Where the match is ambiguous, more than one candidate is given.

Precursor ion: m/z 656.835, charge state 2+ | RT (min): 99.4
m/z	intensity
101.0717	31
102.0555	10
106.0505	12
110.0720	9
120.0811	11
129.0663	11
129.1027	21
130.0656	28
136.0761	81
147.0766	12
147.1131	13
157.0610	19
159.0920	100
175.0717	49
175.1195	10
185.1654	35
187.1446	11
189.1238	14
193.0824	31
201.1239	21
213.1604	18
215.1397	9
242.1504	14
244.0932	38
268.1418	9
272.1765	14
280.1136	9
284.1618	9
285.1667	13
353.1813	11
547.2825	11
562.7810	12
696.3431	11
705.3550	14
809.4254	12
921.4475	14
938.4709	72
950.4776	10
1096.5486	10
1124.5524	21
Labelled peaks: 189.1238: y2+, 285.1667: b2+, 696.3431: b6+, 809.4254: b7+, 938.4709: b8+, 1124.5524: b9+, 562.7810: b9++, 268.1418: b2-NH3+, 921.4475: b8-NH3+, 101.0717: a1+, 1096.5486: a9+, 102.0555: immonium E, 159.0920: immonium W
What it could be:
- QRPEQGLEWIG | 0.99
Mods: none
Intensity explained: 38%
Backbone bonds with an ion: 5 of 10
Observed mass: 1311.655 Da
Peptide ends: one end was not made by the enzyme
Residues the ladder does not order: Q1-R2, P3-G6, I10-G11

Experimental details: Proteins were proteolysed with trypsin. The peptide ions were fragmented by HCD; the mass spectrometer was Q Exactive HF.